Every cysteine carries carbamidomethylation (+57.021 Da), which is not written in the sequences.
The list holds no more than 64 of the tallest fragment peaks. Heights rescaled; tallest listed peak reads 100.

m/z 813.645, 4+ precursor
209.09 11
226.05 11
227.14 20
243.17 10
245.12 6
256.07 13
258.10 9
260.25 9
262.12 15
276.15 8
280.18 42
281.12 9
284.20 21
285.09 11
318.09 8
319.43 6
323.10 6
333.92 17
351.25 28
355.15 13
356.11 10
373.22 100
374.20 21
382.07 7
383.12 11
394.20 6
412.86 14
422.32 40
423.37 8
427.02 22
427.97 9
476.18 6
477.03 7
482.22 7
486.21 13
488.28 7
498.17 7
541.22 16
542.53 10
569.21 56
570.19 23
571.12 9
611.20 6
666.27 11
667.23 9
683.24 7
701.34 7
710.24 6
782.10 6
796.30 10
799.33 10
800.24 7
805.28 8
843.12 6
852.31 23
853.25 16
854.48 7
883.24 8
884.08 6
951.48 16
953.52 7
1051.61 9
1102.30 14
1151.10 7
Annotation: 258.10 = y2-H2O, 262.12 = b3-H2O, 276.15 = y2, 280.18 = b3, 333.92 = b7^2, 351.25 = b4, 355.15 = y3-H2O, 373.22 = y3, 374.20 = y3+i, 394.20 = a5, 422.32 = b5, 423.37 = b5+i, 427.02 = b8^2, 476.18 = b9^2, 486.21 = y4, 541.22 = a6, 569.21 = b6, 570.19 = b6+i, 666.27 = b7, 799.33 = y7, 843.12 = y14^2, 852.31 = b8, 951.48 = b9, 1151.10 = y19^2
Hits: {"AAHAAFPWVVTWDDHEVENNYANKIPEK": 0.99}
Share of listed intensity explained: 58%
Bonds covered: 12 of 27
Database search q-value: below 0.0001
Protein match: Alkaline phosphatase D (phoD, P42251)
Position in protein: 253-280
Taxon: Bacillus subtilis
Observed mass: 3250.551 Da

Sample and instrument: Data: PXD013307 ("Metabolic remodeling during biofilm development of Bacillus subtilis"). Sampled organism(s): Bacillus subtilis subsp. subtilis NCIB 3610 = ATCC 6051 = DSM 10. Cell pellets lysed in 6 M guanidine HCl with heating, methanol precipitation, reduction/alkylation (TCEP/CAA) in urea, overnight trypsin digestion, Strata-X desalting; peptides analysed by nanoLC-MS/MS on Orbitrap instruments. Experimental condition: strain: NCIB 3610; material: pellicle biofilm cells; time: 32 h. Enzyme: trypsin. Method used for fragmentation: HCD. Fragment m/z values are accurate only to about 0.5.